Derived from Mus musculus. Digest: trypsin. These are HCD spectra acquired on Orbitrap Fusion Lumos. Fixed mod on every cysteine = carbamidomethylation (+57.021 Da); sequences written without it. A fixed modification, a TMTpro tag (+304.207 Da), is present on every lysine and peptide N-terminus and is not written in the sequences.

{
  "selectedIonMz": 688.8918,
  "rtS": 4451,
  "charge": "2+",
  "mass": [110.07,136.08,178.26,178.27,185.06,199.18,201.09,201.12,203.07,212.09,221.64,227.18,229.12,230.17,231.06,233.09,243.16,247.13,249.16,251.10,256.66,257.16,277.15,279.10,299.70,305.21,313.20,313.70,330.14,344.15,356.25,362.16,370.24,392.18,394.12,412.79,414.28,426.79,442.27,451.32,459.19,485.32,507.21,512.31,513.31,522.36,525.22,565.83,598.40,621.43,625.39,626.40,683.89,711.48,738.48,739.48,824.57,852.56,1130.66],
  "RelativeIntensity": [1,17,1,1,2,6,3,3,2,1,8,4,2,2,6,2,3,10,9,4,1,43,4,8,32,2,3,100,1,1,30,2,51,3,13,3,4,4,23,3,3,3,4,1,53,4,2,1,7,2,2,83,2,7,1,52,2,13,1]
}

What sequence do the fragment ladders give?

Neutral precursor mass: 1375.769 Da, from m/z 688.8918 at charge 2+.

Reading from the C-terminal end, the y series starts at water plus a proton (19.018):
y2 247.13: +228.11 = tentatively D + L/I, or E + V, or M + P, order unknown
y3 362.16: +115.03 = D
y4 525.22: +163.06 = Y
Last y ion to whole peptide (MH+): 851.56 = an unassigned stretch

The b series goes from the N-terminus, and its starting value is a proton (1.007):
b1 442.27: +441.26 = H with the terminal +304.21
b2 513.31: +71.04 = A
b3 626.40: +113.09 = L/I
b4 739.48: +113.08 = L/I
b5 852.56: +113.08 = L/I
b7 1130.66: +278.10 = tentatively D + Y, or F + M, order unknown
Delta (MH+ - H2O - last b): 228.11 = tentatively D + L/I, or E + V, or M + P, or N + N, order unknown

That gives HALLLYD[228.11 Da]; these steps do not settle the rest. L stands for leucine or isoleucine, which have the same mass.

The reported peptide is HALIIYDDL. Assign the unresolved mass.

- DL: calculated 228.111, observed 228.11
The peptide's calculated mass is 1375.767 Da.

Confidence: 0.99
Ions assigned: 626.40 b3 | 513.31 b2 | 739.48 b4 | 370.24 b4 2+ | 442.27 b1 | 136.08 Imm-Y | 394.12 int YDD | 852.56 b5 | 247.13 y2 | 249.16 int IY-CO | 279.10 int YD | 711.48 a4 | 598.40 a3 | 199.18 int LI-CO | 231.06 int DD | 277.15 int IY | 426.79 b5 2+ | 251.10 int YD-CO | 507.21 y4-H2O | 414.28 a1 | 227.18 int LI | 485.32 a2 | 392.18 int IYD | 203.07 int DD-CO | 305.21 intact tag | 229.12 y2-H2O | 525.22 y4 | 824.57 a5 | 362.16 y3 | 1130.66 b7 | 344.15 y3-H2O | 110.07 Imm-H | 565.83 b7 2+